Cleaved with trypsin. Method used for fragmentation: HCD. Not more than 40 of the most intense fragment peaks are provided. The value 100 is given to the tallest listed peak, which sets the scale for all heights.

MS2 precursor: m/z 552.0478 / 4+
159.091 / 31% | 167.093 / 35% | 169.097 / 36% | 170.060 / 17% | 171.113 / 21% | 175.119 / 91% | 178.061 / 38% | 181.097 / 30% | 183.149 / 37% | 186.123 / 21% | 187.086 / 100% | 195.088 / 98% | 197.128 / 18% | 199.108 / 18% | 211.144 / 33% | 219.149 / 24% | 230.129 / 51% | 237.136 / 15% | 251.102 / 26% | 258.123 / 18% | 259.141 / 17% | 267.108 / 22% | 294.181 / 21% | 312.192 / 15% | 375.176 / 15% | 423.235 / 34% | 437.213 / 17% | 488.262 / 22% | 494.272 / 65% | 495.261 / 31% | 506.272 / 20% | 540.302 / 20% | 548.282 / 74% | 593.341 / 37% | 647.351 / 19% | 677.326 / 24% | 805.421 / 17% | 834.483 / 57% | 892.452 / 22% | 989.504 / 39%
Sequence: GHPTLIDYTSTK(cam)GAIVAFTR, probability 30%; GHPTLID(cam)YTSTKGAIVAFTR, probability 5%
Neutral mass: 2204.162 Da
Identified fragments (best match):
167.093 → a2
175.119 → y1
195.088 → b2
259.141 → y2-NH3
294.181 → internal-PTL-H2O
312.192 → internal-PTL
375.176 → b4-H2O
423.235 → y3
488.262 → b5-H2O
494.272 → y4
506.272 → b5
540.302 → internal-PTLID
593.341 → y5
834.483 → y8